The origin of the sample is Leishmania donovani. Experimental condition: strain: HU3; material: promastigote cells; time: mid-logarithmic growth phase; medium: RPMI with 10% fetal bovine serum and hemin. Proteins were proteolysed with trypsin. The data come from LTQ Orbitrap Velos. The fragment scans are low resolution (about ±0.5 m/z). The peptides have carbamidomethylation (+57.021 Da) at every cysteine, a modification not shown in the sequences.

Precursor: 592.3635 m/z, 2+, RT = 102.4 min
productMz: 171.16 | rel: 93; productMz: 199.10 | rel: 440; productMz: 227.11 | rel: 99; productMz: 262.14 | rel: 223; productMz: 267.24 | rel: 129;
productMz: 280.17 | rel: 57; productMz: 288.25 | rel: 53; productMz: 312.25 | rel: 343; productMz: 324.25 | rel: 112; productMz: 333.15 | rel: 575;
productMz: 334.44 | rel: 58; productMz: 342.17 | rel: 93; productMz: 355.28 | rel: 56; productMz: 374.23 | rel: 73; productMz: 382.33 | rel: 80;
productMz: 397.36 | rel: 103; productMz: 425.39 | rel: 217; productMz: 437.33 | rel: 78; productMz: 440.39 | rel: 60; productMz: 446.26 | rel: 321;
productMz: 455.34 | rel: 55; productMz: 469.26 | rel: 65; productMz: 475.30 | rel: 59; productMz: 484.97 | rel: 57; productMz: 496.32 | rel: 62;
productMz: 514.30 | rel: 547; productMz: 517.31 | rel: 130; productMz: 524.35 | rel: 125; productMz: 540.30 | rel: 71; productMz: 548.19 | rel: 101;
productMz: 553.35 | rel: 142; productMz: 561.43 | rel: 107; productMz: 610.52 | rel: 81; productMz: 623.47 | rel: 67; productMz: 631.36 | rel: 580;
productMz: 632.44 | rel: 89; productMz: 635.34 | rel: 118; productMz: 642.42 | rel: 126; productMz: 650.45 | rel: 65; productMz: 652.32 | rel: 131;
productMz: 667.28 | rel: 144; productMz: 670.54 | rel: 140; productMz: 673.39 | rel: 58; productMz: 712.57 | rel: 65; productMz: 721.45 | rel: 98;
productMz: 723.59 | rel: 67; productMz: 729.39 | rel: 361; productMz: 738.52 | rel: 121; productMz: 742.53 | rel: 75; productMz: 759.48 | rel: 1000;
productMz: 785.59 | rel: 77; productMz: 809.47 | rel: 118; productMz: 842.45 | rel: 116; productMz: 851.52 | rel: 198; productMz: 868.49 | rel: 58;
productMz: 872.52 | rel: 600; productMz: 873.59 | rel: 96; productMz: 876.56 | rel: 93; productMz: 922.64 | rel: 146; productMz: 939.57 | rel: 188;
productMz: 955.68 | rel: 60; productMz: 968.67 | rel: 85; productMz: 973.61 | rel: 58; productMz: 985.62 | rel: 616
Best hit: VVILQNAIASR
Chance of being right: 99%
Also possible: -
PTMs: none; Monoisotopic mass: 1182.7085 Da; Error: +3.4 ppm; Explained intensity: 59%; Bonds covered: 8 of 10; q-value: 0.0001; Order taken from the database: S10-R11
Ion assignments:
mz,ion
262.14,y2
333.15,y3
446.26,y4
517.31,y5
631.36,y6
759.48,y7
872.52,y8
985.62,y9
199.10,b2
312.25,b3
425.39,b4
553.35,b5
667.28,b6
738.52,b7
851.52,b8
922.64,b9
650.45,b6-NH3
721.45,b7-NH3
171.16,a2
397.36,a4
632.44,y6 M+1
873.59,y8 M+1